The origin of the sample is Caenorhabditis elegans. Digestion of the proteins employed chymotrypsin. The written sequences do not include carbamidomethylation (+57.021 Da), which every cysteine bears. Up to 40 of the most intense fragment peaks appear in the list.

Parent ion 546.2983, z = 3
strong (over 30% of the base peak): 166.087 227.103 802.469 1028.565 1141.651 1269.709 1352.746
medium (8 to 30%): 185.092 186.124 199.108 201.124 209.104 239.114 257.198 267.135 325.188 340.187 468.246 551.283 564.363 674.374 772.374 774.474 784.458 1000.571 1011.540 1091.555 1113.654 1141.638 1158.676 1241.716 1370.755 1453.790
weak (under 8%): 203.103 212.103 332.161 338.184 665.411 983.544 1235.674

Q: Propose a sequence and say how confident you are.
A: KKAHVTHPELQTTF
Match probability: 99%

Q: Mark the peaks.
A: 166.087 (y1) | 267.135 (y2) | 257.198 (b2) | 564.363 (b5) | 665.411 (b6) | 802.469 (b7) | 1028.565 (b9) | 1141.651 (b10) | 1269.709 (b11) | 1370.755 (b12) | 784.458 (b7-H2O) | 1011.540 (b9-NH3) | 1352.746 (b12-H2O) | 1453.790 (b13-H2O) | 774.474 (a7) | 1000.571 (a9) | 1113.654 (a10) | 1241.716 (a11) | 185.092 (int(TT-H2O)) | 199.108 (int(PE-CO)) | 201.124 (int(VT)) | 203.103 (int(TT)) | 209.104 (int(AH)) | 227.103 (int(PE)) | 239.114 (int(TH)) | 338.184 (int(HVT)) | 340.187 (int(PEL)) | 468.246 (int(PELQ))

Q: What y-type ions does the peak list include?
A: y1 and y2.

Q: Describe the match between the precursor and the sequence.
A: Calculated m/z: 546.2984; error: -0.1 ppm.